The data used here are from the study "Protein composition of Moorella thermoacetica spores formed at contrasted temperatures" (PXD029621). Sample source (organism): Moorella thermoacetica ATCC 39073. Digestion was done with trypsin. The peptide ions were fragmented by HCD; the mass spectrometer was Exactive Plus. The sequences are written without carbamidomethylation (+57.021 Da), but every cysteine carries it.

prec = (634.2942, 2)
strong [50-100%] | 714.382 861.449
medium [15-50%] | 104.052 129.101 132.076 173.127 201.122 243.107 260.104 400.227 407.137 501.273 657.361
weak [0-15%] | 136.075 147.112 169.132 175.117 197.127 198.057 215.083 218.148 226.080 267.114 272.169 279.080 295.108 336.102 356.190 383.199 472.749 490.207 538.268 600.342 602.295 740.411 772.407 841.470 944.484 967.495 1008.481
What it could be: {"AGMM(ox)FGGVTPGAR": 0.90}
Modified residues: oxidation on M4; Molecular formula: C53H86N16O16S2; Mass error: -8.7 ppm; Order not fixed by the main ion series: A1-M3, P10-A12
Matched peaks: {"imm M": 104.05, "internal-VT-CO": 173.13, "y1+": 175.12, "internal-VT": 201.12, "b3+": 260.10, "internal-M(ox)F-CO": 267.11, "internal-MM(ox)": 279.08, "internal-M(ox)F": 295.11, "internal-GMM(ox)": 336.10, "y4-NH3+": 383.20, "y4+": 400.23, "b4+": 407.14, "b5-CH4SO+": 490.21, "y5+": 501.27, "y6+": 600.34, "precursor-CH4SO++": 602.30, "y7+": 657.36, "y8+": 714.38, "y9+": 861.45, "y10-CH4SO+": 944.48, "y10+": 1008.48}